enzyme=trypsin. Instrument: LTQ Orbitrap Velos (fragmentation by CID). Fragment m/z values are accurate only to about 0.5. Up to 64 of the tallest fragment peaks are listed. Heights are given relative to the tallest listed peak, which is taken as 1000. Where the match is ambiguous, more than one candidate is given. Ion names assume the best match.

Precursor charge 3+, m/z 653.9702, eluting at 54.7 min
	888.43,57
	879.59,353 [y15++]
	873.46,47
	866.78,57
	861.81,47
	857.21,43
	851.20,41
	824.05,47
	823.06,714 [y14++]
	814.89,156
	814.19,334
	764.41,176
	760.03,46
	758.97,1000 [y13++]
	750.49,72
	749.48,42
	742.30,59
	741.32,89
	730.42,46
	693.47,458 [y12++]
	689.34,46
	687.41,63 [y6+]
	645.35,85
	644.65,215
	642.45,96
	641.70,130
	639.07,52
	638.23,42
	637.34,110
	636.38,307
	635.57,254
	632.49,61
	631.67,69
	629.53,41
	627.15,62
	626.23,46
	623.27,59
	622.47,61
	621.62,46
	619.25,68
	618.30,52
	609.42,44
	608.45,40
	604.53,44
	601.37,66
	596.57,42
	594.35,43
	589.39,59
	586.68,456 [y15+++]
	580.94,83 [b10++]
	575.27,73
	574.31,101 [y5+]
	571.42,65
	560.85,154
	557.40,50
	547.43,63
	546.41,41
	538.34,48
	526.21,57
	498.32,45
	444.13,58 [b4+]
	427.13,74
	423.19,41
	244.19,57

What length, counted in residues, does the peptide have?
Number of residues: 17.

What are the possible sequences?
SDIQMDEFHGLINNGNR (confidence 0.99)